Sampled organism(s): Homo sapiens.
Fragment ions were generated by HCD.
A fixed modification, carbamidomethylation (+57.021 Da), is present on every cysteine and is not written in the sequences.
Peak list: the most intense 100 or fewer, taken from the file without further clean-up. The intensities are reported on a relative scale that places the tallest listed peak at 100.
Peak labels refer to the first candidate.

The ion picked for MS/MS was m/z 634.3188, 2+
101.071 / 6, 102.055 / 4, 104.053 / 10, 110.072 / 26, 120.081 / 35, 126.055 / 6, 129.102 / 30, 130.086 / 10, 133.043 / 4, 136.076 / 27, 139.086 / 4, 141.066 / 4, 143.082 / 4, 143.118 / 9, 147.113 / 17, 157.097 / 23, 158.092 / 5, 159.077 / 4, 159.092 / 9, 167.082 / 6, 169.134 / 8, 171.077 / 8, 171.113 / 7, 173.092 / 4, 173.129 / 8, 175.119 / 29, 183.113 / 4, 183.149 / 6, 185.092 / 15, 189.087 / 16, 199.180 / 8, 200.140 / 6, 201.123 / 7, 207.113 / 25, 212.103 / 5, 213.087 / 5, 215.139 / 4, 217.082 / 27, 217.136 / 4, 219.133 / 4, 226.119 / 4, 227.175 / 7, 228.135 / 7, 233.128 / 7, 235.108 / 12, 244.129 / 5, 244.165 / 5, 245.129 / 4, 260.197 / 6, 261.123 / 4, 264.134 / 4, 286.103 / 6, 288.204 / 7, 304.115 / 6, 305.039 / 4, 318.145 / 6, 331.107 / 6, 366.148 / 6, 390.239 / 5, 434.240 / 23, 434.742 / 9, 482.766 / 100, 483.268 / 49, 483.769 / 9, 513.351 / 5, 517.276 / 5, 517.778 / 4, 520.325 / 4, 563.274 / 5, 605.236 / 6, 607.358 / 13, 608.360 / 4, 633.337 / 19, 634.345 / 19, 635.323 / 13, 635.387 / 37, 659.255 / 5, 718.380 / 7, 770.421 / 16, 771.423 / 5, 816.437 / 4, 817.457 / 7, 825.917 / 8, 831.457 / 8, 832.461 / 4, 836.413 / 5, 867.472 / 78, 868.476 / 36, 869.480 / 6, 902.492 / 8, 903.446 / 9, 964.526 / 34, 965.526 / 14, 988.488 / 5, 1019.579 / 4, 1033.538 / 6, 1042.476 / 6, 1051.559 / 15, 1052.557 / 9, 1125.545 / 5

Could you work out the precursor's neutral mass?
It is 1266.623 Da, since (m/z − 1.00728) × 2 gives that value.

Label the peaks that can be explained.
175.119 [y1 +R]; 520.325 [y4 +FVV]; 607.358 [y5 +S]; 770.421 [y6 +Y]; 867.472 [y7 +P]; 434.240 [y7^2]; 964.526 [y8 +P]; 482.766 [y8^2]; 1051.559 [y9 +S]; 217.082 [b2 +SE]; 304.115 [b3 +S]; 158.092 [y1-NH3]; 517.276 [y9-H2O^2]; 286.103 [b3-H2O]; 189.087 [a2]; 157.097 [int SP-CO]; 167.082 [int SP-H2O]; 185.092 [int SP]; 207.113 [int SF-CO]; 233.128 [int PY-CO]; 235.108 [int SF]; 261.123 [int PY]; 102.055 [imm. E]; 120.081 [imm. F]; 136.076 [imm. Y]; 434.742 [y7^2 iso1]; 483.268 [y8^2 iso1]; 483.769 [y8^2 iso2]; 517.778 [y9-H2O^2 iso1]; 608.360 [y5 iso1]; 771.423 [y6 iso1]; 868.476 [y7 iso1]; 869.480 [y7 iso2]; 965.526 [y8 iso1]; 1052.557 [y9 iso1]

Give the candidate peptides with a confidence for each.
1) SESPPYSFVVR (prob. 99%)

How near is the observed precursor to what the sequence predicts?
-1.1 ppm, based on a calculated m/z of 634.3195.

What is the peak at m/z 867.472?
The peak at m/z 867.472 is assigned to y7, which represents the last 7 residues (PYSFVVR), charge 1+.

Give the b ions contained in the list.
b2 and b3.

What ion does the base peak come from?
Peak m/z 482.766 -> y8^2: the last 8 residues (PPYSFVVR), charge 2+.